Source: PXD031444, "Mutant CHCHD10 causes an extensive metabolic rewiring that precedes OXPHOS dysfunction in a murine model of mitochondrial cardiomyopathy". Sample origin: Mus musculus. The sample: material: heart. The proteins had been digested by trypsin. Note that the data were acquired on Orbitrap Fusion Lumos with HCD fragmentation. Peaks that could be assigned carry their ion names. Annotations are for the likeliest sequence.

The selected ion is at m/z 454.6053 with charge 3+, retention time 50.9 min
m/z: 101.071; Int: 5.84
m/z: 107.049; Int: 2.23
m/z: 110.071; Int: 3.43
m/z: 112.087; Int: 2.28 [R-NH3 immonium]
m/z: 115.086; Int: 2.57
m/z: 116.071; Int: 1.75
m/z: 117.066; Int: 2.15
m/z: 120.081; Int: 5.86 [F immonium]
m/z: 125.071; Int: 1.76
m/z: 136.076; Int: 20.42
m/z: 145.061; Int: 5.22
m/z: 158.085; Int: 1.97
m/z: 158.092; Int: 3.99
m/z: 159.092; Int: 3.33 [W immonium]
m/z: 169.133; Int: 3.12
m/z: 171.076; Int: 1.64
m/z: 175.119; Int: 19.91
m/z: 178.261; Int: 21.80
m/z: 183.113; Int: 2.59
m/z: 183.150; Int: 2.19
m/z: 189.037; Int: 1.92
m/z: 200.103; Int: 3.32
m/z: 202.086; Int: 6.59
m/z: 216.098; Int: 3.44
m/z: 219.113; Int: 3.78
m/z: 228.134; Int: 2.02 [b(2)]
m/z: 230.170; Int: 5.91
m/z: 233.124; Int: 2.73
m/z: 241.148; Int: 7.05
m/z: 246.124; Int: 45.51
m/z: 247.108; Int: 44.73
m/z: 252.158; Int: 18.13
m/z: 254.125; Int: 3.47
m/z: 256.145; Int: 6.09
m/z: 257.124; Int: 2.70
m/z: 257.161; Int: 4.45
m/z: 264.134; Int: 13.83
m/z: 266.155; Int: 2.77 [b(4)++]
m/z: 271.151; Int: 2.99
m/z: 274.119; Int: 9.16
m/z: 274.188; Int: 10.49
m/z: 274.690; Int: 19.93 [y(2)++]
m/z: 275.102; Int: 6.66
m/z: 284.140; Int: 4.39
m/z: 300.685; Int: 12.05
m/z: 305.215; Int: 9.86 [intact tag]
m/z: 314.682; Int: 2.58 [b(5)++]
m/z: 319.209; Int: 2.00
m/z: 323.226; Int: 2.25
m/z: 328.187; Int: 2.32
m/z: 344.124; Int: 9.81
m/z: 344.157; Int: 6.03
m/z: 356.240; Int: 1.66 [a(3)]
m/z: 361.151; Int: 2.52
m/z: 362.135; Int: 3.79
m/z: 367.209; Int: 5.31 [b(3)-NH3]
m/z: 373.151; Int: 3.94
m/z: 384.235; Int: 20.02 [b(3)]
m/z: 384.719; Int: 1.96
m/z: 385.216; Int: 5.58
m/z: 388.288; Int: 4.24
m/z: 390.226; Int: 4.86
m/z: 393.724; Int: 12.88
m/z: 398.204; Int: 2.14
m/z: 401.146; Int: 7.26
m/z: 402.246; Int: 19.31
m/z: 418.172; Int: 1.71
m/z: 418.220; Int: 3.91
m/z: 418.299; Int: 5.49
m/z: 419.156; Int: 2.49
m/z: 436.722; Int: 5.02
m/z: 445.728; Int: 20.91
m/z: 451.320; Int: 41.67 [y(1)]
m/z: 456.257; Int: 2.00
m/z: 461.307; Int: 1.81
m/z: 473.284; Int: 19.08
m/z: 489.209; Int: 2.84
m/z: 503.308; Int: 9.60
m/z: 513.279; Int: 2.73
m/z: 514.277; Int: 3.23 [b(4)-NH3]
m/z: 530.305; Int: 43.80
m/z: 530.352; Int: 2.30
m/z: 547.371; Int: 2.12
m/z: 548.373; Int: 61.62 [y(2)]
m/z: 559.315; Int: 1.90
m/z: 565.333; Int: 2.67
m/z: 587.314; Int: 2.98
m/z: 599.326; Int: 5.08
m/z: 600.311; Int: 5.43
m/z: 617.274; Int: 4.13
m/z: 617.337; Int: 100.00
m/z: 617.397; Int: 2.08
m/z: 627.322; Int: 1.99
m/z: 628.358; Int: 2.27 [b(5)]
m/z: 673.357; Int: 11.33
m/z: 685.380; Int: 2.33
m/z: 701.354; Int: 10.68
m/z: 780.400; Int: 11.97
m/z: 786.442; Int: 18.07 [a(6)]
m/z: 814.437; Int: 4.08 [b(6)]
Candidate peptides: {"INRFPWPK[+304.2071]": 0.99}
Formula: C60[13C]7H101N15[15N]2O13
Theoretical neutral mass: 1360.7940 Da
Precursor error: +0.0 ppm
Explained intensity: 23%
Backbone bonds with an ion: 6 of 7
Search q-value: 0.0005
From protein: Protein 4.1 (Epb41, P48193)
Location: 430-437
Protein's organism: Mus musculus
Measured neutral mass: 1360.794 Da
Stretches of unproven order: I1-N2